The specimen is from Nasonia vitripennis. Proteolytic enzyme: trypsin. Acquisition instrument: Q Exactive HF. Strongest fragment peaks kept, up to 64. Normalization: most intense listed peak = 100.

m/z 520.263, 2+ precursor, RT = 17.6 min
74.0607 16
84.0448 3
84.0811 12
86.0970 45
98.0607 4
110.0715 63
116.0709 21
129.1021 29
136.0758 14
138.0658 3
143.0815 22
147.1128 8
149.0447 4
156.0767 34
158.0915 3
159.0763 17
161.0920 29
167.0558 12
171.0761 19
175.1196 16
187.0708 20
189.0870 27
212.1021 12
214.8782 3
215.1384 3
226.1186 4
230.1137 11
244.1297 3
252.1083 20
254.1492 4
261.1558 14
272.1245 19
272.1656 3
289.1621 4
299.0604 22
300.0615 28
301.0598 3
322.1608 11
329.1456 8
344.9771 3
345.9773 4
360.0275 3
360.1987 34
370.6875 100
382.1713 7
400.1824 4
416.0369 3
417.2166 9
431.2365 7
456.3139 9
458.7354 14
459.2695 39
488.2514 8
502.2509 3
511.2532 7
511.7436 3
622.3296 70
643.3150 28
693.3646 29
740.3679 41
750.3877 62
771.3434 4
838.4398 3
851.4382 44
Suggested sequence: STTGAYVANR (99%)
PTMs: none; Backbone bonds with an ion: 8 of 9; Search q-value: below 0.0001; Source protein: proteasome endopeptidase complex (100120560, A0A7M7LLJ9); Residues: 51-60; Species: Nasonia vitripennis; Neutral mass: 1038.511 Da; Stretches of unproven order: S1-T2
Ions assigned:
  74.0607 T immonium
  136.0758 Y immonium
  158.0915 y1-NH3
  161.0920 a2
  171.0761 b2-H2O
  175.1196 y1
  189.0870 b2
  212.1021 int(TGA-H2O)
  230.1137 int(TGA)
  272.1245 b3-H2O
  289.1621 y2
  329.1456 b4-H2O
  360.1987 y3
  400.1824 b5-H2O
  417.2166 y8-H2O²⁺
  459.2695 y4
  511.2532 p-H2O²⁺
  511.7436 p-NH3²⁺
  622.3296 y5
  693.3646 y6
  750.3877 y7
  851.4382 y8